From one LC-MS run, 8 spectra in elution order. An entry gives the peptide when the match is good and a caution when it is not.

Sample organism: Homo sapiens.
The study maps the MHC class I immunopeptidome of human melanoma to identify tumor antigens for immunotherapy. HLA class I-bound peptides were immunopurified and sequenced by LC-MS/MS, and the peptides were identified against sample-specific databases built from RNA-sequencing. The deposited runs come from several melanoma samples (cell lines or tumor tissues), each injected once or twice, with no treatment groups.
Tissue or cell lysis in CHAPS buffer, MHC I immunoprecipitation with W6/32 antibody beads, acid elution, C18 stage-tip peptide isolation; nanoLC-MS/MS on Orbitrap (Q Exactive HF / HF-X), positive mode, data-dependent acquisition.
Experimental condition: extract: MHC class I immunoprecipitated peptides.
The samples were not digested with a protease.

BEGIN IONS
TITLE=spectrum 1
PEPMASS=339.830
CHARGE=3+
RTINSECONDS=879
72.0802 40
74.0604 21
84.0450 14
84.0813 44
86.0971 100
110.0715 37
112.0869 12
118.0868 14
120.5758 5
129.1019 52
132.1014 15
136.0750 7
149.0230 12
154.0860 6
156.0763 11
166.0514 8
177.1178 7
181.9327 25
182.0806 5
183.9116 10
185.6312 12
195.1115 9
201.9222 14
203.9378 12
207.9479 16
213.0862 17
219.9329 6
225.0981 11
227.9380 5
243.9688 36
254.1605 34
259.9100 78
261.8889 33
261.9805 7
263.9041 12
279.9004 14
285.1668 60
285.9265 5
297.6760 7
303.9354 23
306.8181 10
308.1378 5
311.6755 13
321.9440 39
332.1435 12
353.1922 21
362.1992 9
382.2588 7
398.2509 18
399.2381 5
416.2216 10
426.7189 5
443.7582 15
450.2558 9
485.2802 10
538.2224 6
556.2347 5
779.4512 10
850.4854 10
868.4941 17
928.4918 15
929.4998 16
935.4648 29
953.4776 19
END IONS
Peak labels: y1 at 166.0514, b2 at 285.1668, b3 at 398.2509, b4 at 485.2802, b5^2+ at 311.6755, b6^2+ at 362.1992, b7^2+ at 426.7189, y3-CH4SO at 332.1435, y5-CH4SO at 556.2347, b6-H2O^2+ at 353.1922, imm. T at 74.0604, imm. E-H2O at 84.0450, imm. L/I at 86.0971, imm. H at 110.0715, imm. R-NH3 at 112.0869
Peptide: RQISHTEM(+15.99)
Estimated confidence: 0.99
Matched intensity: 29%; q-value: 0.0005; Precursor neutral mass: 1016.468 Da

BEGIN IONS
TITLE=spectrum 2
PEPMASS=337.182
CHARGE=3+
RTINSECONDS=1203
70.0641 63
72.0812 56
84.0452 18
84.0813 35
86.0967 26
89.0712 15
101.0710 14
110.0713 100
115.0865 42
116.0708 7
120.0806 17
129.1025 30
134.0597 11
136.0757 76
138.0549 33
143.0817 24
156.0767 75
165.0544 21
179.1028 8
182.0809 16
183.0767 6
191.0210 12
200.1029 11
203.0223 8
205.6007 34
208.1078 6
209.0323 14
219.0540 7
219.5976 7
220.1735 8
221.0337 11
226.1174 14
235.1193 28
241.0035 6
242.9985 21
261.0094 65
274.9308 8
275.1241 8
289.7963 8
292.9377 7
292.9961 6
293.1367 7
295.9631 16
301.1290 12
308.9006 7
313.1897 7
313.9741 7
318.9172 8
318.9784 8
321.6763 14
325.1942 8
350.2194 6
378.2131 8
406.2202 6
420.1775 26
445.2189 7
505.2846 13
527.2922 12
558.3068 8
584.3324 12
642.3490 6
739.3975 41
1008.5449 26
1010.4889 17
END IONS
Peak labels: y1 at 156.0767, y2 at 293.1367, y3 at 406.2202, y4 at 505.2846, y5 at 642.3490, y5^2+ at 321.6763, y6 at 739.3975, b2 at 143.0817, y2-H2O at 275.1241, a2 at 115.0865, int(HVI) at 350.2194, int(PHVIH) at 584.3324, imm. P at 70.0641, imm. V at 72.0812, imm. Q-NH3 at 84.0452, imm. L/I at 86.0967, imm. Q at 101.0710, imm. H at 110.0713
Peptide: AAQPHVIHH
Estimated confidence: 0.99
Matched intensity: 42%; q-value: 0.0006; Precursor neutral mass: 1008.524 Da

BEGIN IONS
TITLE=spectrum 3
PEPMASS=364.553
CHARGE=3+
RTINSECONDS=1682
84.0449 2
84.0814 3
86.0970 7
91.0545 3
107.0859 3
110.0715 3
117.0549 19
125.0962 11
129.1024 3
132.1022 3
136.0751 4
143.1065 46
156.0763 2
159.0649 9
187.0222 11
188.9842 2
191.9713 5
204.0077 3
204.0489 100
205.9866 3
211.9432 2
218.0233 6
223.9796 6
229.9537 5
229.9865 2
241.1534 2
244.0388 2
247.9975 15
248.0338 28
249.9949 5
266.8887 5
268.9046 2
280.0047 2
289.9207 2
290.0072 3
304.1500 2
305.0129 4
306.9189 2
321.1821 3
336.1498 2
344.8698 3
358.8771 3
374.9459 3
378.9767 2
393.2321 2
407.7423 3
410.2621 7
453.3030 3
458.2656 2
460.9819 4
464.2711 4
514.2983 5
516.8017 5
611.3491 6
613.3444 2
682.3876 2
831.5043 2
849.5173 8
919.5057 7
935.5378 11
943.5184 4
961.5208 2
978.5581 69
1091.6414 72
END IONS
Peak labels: y4 at 514.2983, y5 at 611.3491, y6 at 682.3876, y8 at 935.5378, b3 at 410.2621, b4^2+ at 241.1534, b7 at 831.5043, b3-NH3 at 393.2321, b4-NH3 at 464.2711, b7-NH3^2+ at 407.7423, p-NH3^3+ at 358.8771, p at 1091.6414, imm. E-H2O at 84.0449, imm. L/I at 86.0970
Peptide: RPRAPRPLE
Estimated confidence: 0.90
Matched intensity: 22%; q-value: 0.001; Precursor neutral mass: 1090.637 Da

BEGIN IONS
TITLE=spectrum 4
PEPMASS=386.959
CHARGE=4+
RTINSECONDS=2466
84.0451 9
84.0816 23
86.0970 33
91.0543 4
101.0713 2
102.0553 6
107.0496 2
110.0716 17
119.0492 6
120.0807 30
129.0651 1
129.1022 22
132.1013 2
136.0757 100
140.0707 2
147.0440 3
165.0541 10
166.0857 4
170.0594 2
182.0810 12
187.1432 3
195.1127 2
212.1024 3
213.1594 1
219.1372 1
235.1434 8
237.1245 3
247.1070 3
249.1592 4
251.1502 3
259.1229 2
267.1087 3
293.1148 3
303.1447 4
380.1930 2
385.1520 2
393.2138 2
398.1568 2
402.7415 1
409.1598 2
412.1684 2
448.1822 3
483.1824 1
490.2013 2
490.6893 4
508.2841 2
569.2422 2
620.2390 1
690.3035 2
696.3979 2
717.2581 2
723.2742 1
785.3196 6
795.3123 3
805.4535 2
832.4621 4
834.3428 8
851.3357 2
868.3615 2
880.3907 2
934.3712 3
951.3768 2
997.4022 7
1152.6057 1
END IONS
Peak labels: y1 at 182.0810, y9 at 1152.6057, b3 at 393.2138, int(HL) at 251.1502, imm. K-NH3 at 84.0816, imm. L/I at 86.0970, imm. H at 110.0716, imm. F at 120.0807, imm. Y at 136.0757
Peptide: KTYFTDKKTHLY
Estimated confidence: 0.60
Precursor neutral mass: 1543.807 Da

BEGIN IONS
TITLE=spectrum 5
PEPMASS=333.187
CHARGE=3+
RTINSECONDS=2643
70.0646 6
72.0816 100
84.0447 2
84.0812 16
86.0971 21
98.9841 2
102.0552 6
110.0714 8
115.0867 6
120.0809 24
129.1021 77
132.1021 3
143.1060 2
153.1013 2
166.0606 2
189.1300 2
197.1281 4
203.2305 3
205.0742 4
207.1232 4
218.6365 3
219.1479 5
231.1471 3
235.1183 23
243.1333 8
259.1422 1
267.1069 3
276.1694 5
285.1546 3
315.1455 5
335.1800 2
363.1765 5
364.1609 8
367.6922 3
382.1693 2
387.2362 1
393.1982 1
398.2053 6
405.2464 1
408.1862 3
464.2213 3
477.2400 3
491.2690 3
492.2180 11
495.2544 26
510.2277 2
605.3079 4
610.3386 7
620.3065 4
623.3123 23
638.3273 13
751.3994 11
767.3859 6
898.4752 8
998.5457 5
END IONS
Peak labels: y1 at 132.1021, y3 at 398.2053, y4 at 495.2544, y6 at 623.3123, y7 at 751.3994, y8 at 898.4752, y2-H2O at 243.1333, y4-H2O at 477.2400, y6-H2O at 605.3079, y7-NH3^2+ at 367.6922, a2 at 219.1479, int(PH-CO) at 207.1232, int(PH) at 235.1183, int(HE) at 267.1069, int(FK) at 276.1694, int(GAPH) at 363.1765, int(PHE) at 364.1609, imm. P at 70.0646, imm. V at 72.0816, imm. E-H2O at 84.0447, imm. K-NH3 at 84.0812, imm. L/I at 86.0971, imm. E at 102.0552, imm. H at 110.0714, imm. F at 120.0809
Peptide: VFKGAPHEI
Estimated confidence: 0.99
Matched intensity: 65%; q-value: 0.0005; Precursor neutral mass: 996.539 Da

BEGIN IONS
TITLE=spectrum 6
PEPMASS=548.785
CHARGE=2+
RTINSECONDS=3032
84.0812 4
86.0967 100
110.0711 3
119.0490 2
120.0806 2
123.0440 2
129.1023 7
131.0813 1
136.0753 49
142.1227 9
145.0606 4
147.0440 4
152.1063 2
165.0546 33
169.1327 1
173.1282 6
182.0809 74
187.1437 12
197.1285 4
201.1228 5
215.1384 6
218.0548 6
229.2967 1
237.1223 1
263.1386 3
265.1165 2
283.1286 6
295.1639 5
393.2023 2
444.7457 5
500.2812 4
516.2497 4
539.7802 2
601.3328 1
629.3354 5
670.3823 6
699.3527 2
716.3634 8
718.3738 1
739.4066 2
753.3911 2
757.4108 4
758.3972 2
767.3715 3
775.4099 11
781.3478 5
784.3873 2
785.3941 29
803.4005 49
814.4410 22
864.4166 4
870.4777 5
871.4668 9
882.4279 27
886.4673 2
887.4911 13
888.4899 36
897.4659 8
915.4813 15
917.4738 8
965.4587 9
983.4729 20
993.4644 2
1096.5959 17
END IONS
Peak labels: y1 at 182.0809, y2 at 283.1286, y7 at 753.3911, y8 at 882.4279, y9 at 983.4729, b2 at 215.1384, b4 at 500.2812, b6 at 670.3823, b7 at 757.4108, b8 at 814.4410, b9 at 915.4813, y2-H2O at 265.1165, y8-H2O at 864.4166, y9-H2O at 965.4587, b2-H2O at 197.1285, b7-H2O at 739.4066, b9-H2O at 897.4659, a2 at 187.1437, a9 at 887.4911, p-H2O^2+ at 539.7802, int(GS) at 145.0606, imm. L/I at 86.0967, imm. Y at 136.0753
Peptide: LTERLGSGTY
Estimated confidence: 0.99
Matched intensity: 57%; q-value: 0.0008; Precursor neutral mass: 1095.555 Da

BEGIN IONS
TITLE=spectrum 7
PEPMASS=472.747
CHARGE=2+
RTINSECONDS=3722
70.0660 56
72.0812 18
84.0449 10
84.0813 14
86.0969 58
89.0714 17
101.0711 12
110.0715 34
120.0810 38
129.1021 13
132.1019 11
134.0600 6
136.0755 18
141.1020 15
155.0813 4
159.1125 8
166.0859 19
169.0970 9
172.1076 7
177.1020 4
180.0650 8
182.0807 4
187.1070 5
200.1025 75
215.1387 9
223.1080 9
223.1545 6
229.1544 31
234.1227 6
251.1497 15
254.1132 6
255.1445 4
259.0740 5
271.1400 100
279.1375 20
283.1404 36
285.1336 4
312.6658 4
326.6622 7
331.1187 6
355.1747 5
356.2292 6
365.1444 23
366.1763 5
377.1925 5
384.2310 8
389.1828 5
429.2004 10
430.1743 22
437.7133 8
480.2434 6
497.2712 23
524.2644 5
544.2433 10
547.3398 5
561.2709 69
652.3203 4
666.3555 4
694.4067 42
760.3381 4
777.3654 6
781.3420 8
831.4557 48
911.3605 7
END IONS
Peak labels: y1 at 132.1019, y2 at 279.1375, y5 at 561.2709, b2 at 200.1025, b3 at 271.1400, b7 at 666.3555, y2-CH4SO at 215.1387, y3-H2O at 389.1828, y5-CH4SO at 497.2712, y5-NH3 at 544.2433, b3-NH3 at 254.1132, a2 at 172.1076, int(PGQ) at 283.1404, int(PGQM(+15.99)) at 430.1743, imm. P at 70.0660, imm. Q-NH3 at 84.0449, imm. L/I at 86.0969, imm. Q at 101.0711
Peptide: AQALPGQM(+15.99)L
Estimated confidence: 0.99
Matched intensity: 50%; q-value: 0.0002; Precursor neutral mass: 943.479 Da

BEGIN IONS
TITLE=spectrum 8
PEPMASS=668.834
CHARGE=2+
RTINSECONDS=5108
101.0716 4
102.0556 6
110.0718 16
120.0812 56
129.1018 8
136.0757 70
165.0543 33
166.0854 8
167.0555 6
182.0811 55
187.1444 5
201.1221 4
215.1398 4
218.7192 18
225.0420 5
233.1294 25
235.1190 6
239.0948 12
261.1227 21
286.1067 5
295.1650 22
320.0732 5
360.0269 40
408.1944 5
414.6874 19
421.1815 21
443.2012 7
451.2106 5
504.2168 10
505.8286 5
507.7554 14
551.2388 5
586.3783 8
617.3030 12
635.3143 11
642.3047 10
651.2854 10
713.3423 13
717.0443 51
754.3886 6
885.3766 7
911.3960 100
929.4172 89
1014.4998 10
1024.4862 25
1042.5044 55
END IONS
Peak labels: y1 at 182.0811, y2 at 295.1650, b2 at 261.1227, b3 at 408.1944, b5 at 642.3047, b6 at 713.3423, b7^2+ at 414.6874, b8 at 929.4172, b9 at 1042.5044, b8-H2O at 911.3960, b9-H2O at 1024.4862, a2 at 233.1294, a9 at 1014.4998, int(TI-CO) at 187.1444, int(TI) at 215.1398, int(PH) at 235.1190, int(PHAD) at 421.1815, int(PHADTI) at 635.3143, imm. H at 110.0718, imm. F at 120.0812, imm. Y at 136.0757
Peptide: PYFPHADTIIY
Estimated confidence: 0.99
Matched intensity: 69%; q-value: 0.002; Precursor neutral mass: 1335.653 Da